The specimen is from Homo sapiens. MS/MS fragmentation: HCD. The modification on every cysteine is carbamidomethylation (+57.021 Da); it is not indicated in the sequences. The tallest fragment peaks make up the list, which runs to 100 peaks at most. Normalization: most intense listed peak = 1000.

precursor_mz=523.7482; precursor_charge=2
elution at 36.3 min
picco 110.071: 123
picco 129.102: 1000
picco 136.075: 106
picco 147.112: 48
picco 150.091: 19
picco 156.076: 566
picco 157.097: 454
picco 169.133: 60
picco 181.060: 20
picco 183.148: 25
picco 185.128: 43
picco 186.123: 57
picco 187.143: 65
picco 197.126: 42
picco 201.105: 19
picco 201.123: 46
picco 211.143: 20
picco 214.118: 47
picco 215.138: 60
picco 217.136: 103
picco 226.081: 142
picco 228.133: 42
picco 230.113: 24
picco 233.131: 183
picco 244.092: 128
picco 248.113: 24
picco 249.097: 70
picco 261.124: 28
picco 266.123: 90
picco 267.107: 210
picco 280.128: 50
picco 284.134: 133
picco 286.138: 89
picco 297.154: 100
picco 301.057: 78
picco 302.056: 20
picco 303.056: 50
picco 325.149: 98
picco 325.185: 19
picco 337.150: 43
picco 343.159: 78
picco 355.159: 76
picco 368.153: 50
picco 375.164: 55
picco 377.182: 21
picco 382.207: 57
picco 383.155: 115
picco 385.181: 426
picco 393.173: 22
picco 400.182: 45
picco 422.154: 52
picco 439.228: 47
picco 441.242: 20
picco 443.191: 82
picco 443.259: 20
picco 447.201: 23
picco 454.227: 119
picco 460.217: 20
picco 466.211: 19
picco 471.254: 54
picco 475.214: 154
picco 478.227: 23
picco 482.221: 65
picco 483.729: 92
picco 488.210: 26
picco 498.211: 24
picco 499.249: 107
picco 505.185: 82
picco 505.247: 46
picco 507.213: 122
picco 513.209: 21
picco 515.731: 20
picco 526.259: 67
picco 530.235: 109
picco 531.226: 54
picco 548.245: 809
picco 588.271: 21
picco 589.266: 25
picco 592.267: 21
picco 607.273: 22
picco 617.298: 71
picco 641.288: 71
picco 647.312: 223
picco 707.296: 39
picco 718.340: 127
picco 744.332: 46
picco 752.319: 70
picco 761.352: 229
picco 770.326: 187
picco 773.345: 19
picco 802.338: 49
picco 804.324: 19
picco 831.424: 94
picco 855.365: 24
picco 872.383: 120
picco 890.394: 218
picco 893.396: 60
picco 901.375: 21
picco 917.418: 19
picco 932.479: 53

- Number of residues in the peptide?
  Residue count: 9.

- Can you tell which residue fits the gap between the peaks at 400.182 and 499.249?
  A difference of 99.067 is observed; it matches valine (V), residue mass 99.068.

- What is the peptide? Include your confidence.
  {"GVENVYTQH": 0.99}

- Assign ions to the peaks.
  imm H 110.071 | a2 129.102 | imm Y 136.075 | y1 156.076 | b2 157.097 | int NV-CO 186.123 | int NV 214.118 | int EN-H2O 226.081 | int TQ 230.113 | int EN 244.092 | y2-H2O 266.123 | y2-NH3 267.107 | y2 284.134 | b3 286.138 | int VEN-H2O 325.149 | int VEN 343.159 | y3-NH3 368.153 | int YTQ-H2O 375.164 | int NVY 377.182 | b4-NH3 383.155 | y3 385.181 | int YTQ 393.173 | b4 400.182 | a5 471.254 | int NVYT 478.227 | b5-NH3 482.221 | b5 499.249 | y4-H2O 530.235 | y4 548.245 | y5 647.312 | y6-NH3 744.332 | y6 761.352 | y7-H2O 872.383 | y7 890.394